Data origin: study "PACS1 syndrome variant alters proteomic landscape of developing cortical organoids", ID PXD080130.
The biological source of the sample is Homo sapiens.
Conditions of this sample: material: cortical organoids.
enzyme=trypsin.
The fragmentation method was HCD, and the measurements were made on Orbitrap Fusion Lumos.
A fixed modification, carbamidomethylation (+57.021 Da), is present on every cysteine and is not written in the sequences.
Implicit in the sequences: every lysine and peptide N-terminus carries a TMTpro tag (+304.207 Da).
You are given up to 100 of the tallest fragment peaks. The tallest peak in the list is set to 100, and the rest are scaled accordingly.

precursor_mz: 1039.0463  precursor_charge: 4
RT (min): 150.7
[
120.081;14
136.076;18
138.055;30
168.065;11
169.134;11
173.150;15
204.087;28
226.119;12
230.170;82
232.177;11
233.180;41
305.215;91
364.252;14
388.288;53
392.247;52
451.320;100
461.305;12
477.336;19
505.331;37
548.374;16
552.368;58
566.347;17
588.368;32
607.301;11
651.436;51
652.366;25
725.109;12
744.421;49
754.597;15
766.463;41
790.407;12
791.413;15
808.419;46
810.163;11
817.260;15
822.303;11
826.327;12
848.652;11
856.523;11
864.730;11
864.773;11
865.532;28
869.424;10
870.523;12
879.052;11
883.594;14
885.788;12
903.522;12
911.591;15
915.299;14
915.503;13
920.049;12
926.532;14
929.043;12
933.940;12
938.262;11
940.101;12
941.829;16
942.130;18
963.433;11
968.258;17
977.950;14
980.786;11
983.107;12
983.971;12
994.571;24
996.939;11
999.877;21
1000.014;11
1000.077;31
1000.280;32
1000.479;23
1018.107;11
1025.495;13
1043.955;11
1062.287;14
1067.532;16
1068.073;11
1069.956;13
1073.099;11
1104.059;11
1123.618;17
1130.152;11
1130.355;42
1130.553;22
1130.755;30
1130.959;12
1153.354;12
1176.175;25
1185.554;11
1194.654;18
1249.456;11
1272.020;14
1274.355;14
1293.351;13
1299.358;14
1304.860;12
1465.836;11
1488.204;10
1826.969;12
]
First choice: SLM[Oxidation]SS[Phospho]PEDLTKDFEELKAEEVDVTK
Assignment confidence: 0.60
Other possibilities: SLM[Oxidation]S[Phospho]SPEDLTKDFEELKAEEVDVTK 0.35
The fragments leave the site open.
Protein: Microtubule-associated protein 1B (MAP1B, P46821)
Position in protein: 828-852
Protein's organism: Homo sapiens
Observed mass: 4152.156 Da
Matched peaks for the first candidate:
120.08  immonium F
305.22  whole tag
364.25  a1
392.25  b1
451.32  y1
477.34  a2
505.33  b2
552.37  y2
588.37  b3-CH4SO
651.44  y3
652.37  b3
766.46  y4
808.42  b5-H3PO4
865.53  y5
870.52  y10^2
926.53  y11-NH3^2
994.57  y6
1073.10  y13^2
1123.62  y7
1194.65  y8